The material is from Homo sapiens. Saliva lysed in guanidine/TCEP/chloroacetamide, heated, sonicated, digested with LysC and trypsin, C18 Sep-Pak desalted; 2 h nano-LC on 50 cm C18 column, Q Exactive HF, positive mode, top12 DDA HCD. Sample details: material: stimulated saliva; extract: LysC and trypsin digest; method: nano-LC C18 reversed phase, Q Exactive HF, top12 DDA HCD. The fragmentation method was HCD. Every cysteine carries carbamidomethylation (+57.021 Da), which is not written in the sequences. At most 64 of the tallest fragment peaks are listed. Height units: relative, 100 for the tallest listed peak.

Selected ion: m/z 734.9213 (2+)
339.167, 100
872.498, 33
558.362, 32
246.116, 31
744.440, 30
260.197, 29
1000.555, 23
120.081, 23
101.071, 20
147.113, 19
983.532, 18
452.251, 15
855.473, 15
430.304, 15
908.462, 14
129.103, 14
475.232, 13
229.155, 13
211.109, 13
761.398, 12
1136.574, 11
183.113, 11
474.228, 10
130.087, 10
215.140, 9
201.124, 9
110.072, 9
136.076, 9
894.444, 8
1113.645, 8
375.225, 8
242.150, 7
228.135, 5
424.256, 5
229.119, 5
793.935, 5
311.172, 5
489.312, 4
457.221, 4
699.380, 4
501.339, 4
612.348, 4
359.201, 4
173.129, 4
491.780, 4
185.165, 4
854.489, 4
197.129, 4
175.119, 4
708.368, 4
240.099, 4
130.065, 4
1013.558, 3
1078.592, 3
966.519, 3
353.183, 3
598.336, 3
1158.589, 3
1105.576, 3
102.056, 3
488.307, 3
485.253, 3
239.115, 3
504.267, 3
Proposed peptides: {"QVQLQQWGAGLLK": "99%"}
Mods: none
Molecular formula: C67H109N19O18
Monoisotopic mass: 1467.8198 Da
Precursor mass error: +5.6 ppm
Organism: Homo sapiens
Observed mass: 1467.828 Da
Order taken from the database: Q1-V2, G10-L11
Fragment ions:
ion	m/z
a(1)	101.071
y(1)-H2O	129.103
y(1)-NH3	130.087
y(1)	147.113
b(2)-NH3	211.109
b(2)	228.135
QL internal	242.150
y(2)	260.197
b(3)-NH3	339.167
y(4)	430.304
b(4)-NH3	452.251
y(5)	501.339
y(6)	558.362
b(6)-NH3	708.368
y(7)	744.440
y(8)-NH3	855.473
y(8)	872.498
b(7)-NH3	894.444
y(9)-NH3	983.532
y(9)	1000.555
y(10)	1113.645